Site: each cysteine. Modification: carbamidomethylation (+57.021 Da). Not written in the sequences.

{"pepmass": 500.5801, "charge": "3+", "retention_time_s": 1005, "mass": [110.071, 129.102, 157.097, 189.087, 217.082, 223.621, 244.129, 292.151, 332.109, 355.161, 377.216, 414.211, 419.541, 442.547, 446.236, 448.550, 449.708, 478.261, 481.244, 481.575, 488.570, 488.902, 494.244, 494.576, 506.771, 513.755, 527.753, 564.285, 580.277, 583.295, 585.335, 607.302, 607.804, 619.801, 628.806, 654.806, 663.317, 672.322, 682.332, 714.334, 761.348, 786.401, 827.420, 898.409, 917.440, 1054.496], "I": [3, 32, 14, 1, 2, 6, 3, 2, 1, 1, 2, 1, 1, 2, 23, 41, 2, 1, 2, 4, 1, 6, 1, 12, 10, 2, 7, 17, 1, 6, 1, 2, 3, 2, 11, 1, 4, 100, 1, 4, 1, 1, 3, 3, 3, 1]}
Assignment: GVSEDGKIMHPSSR - firm, 99%
PTMs: none
Elemental formula: C61H102N20O22S
Calculated monoisotopic mass: 1498.7198 Da
Precursor error: -0.9 ppm
Explained intensity: 91%
Order not shown by the fragments: P11-S12
Labelled peaks:
y12(2+): 672.322
y12(3+): 448.550
a2: 129.102
y4: 446.236
y10(2+): 564.285
b2: 157.097
prec-H2O(3+): 494.576
y11(2+): 628.806
y9(2+): 506.771
b10(2+): 527.753
y5: 583.295
y4(2+): 223.621
y6: 714.334
y13(3+): 481.575
b13(2+): 663.317
y7: 827.420
b9: 917.440
H immonium: 110.071
b3: 244.129
b12(2+): 619.801
y5(2+): 292.151
internal SE: 217.082
internal SED: 332.109
y11(3+): 419.541
b4-H2O: 355.161
y8(2+): 478.261
y7(2+): 414.211
b8: 786.401
b10: 1054.496
internal SE-CO: 189.087

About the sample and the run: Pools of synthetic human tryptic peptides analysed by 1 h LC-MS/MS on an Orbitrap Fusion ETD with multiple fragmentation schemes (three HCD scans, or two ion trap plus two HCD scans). The sample: run type: standard. Ion dissociation was performed by HCD. No biological sample was used; the peptides were synthesised.